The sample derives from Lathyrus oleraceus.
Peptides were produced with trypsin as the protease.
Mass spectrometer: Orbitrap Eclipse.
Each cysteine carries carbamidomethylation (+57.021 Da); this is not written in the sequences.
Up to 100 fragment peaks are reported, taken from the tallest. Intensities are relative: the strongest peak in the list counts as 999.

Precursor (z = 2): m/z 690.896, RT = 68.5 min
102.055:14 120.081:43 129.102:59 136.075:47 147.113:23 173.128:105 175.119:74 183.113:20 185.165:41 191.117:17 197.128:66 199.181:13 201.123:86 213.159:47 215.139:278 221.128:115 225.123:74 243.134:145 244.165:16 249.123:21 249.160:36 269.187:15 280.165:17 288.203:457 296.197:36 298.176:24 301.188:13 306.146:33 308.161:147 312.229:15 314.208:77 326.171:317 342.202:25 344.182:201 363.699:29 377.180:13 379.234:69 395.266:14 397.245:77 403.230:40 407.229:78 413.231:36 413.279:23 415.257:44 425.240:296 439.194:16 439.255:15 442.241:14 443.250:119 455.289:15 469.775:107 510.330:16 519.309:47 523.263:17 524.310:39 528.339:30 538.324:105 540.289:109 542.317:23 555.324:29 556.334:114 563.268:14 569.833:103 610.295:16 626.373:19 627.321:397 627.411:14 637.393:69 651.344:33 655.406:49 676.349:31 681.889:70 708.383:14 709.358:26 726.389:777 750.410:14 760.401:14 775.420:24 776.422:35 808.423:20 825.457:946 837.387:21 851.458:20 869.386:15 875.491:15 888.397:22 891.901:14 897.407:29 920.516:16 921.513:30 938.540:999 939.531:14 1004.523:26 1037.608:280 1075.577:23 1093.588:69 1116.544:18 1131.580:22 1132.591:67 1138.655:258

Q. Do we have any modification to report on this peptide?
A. No modifications to list.

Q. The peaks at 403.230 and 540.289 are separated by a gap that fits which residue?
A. Gap: 137.059 | Match: histidine (H) | Residue mass: 137.059

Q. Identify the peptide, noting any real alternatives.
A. ELTVLVVSHDLR [99%]

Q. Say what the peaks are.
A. a1 = 102.055, internal-TV-28 = 173.128, y1 = 175.119, internal-TV-18 = 183.113, internal-VL-28 = 185.165, internal-TV = 201.123, internal-VL = 213.159, a2 = 215.139, b2-18 = 225.123, b2 = 243.134, y2 = 288.203, internal-LTV-18 = 296.197, internal-VLV = 312.229, internal-LTV = 314.208, b3-18 = 326.171, b3 = 344.182, y6^2 = 363.699, y3 = 403.230, y7^2 = 413.231, internal-TVLV = 413.279, a4 = 415.257, b4-18 = 425.240, internal-VSHD = 439.194, b4 = 443.250, y8^2 = 469.775, y9^2 = 519.309, y4-17 = 523.263, a5 = 528.339, b5-18 = 538.324, y4 = 540.289, b5 = 556.334, y10^2 = 569.833, y5-17 = 610.295, y11^2 = 626.373, y5 = 627.321, a6 = 627.411, b6-18 = 637.393, b6 = 655.406, p-18^2 = 681.889, y6-18 = 708.383, y6-17 = 709.358, y6 = 726.389, y7-17 = 808.423, y7 = 825.457, y8-17 = 921.513, y8 = 938.540, y9 = 1037.608, b10-18 = 1075.577, b10 = 1093.588, y10 = 1138.655

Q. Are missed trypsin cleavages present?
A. Missed sites: 0.

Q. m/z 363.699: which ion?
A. Ion: y6^2. m/z: 363.699. Corresponds to the last 6 residues (VSHDLR), charge 2+.

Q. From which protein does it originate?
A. ABC transporter I member 11 (KIW84_035469, A0A9D4Y1D5, Pisum sativum), residues 257 to 268.